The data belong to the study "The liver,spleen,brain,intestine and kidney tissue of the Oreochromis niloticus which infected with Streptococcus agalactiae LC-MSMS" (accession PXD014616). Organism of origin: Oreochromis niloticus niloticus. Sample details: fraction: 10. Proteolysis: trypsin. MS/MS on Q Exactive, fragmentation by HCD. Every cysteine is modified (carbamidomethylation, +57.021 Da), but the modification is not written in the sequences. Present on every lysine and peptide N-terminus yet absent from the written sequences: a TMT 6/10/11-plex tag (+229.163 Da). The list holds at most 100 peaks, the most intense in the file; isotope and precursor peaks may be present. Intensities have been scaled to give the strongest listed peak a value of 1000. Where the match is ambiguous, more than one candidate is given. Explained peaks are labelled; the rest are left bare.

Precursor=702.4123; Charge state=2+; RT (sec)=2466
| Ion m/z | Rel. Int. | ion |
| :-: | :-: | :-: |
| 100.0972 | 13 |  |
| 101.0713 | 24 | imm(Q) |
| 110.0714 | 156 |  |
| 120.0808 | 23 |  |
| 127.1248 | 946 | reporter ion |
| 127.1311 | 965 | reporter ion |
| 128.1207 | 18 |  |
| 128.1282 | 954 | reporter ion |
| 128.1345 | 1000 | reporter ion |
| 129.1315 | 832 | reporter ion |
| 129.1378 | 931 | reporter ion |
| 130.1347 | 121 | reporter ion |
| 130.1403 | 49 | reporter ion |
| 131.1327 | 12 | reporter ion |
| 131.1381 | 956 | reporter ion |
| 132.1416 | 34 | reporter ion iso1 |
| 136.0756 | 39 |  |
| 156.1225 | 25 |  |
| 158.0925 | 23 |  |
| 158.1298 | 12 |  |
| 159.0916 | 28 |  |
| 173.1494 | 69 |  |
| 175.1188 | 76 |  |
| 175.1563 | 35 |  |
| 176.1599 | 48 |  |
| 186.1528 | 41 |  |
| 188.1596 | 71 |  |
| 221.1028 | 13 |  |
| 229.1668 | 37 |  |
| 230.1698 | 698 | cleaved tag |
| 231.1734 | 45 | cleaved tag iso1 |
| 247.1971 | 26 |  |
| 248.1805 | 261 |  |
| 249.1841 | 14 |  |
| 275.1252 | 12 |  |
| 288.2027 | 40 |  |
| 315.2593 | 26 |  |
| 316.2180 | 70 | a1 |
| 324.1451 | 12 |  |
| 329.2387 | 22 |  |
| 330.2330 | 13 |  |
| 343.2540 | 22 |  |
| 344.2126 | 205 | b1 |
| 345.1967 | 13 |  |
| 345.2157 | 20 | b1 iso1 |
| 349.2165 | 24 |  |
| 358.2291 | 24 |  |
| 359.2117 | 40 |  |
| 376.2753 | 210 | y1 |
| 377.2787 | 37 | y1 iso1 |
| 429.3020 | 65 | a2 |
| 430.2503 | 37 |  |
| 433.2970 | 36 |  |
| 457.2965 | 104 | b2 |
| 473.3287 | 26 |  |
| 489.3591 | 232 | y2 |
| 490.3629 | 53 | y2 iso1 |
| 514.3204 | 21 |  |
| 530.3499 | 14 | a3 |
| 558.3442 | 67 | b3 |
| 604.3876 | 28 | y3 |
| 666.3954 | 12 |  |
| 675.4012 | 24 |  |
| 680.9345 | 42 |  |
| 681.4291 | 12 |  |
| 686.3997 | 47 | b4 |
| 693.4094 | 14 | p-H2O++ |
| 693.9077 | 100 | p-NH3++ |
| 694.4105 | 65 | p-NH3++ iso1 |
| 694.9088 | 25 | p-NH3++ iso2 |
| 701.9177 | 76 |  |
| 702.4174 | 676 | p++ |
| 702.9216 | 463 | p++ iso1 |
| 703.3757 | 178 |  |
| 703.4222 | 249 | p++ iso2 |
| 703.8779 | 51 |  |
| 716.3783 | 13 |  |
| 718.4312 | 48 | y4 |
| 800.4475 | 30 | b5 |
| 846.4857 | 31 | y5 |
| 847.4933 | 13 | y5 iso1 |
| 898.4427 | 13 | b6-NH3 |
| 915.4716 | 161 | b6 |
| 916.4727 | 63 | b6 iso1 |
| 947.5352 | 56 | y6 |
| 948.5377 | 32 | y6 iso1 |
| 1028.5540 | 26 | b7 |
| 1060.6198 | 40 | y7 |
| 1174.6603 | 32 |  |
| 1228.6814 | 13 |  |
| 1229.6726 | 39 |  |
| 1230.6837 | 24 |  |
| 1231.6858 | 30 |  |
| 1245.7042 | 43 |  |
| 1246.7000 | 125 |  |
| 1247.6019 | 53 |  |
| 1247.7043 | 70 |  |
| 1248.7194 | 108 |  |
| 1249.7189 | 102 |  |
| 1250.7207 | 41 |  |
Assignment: NLTQNDLK [confident]
Elemental formula: C55[13C]8H108N14[15N]2O19 | Monoisotopic mass: 1402.8186 Da | Mass error: -6.1 ppm | Bonds covered: 7 of 7 | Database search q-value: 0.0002 | Observed mass: 1402.810 Da | Stretches of unproven order: none